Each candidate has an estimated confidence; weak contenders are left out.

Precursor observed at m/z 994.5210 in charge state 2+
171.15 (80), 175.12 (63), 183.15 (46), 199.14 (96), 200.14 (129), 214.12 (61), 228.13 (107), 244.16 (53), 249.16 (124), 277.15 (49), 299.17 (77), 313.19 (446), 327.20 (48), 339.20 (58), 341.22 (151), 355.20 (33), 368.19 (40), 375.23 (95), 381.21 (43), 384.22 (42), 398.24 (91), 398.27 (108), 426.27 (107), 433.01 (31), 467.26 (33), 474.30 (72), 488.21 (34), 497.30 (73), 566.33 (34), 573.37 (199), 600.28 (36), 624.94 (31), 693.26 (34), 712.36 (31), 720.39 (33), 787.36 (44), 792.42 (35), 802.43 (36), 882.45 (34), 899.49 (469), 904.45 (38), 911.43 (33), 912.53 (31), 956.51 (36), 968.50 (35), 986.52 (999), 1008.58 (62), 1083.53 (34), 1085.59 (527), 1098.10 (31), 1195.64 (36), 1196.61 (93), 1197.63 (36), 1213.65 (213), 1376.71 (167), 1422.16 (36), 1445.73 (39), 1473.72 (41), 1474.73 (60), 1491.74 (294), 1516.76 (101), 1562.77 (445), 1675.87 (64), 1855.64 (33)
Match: VVNIAS[+27.9949]YQVSPNDVVSIR [fairly confident]
Modified residues: formylation on S6
Molecular formula: C87H142N24O29
Mass error: -5.0 ppm
Matched intensity: 77%
Cleavages seen: 14 of 17
Stretches of unproven order: N12-D13, S16-I17
Interpreted peaks: 986.52 [y9] | 1085.59 [y10] | 899.49 [y8] | 313.19 [b3] | 1562.77 [y14] | 1491.74 [y13] | 1213.65 [y11] | 573.37 [y5] | 1376.71 [y12] | 200.14 [int. NI-CO] | 398.27 [a4] | 426.27 [b4] | 228.13 [int. NI] | 199.14 [b2] | 375.23 [y3] | 1196.61 [y11-NH3] | 398.24 [int. VNIA] | 171.15 [a2] | 299.17 [int. NIA] | 497.30 [b5] | 474.30 [y4] | 1675.87 [y15] | 175.12 [y1] | 214.12 [int. VN] | 1474.73 [y13-H2O iso1] | 327.20 [int. VNI] | 1473.72 [y13-H2O] | 802.43 [y7] | 1195.64 [y11-H2O]

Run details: Enzyme used for proteolysis: trypsin. Instrument used: Orbitrap Fusion Lumos. Fragmentation used: HCD.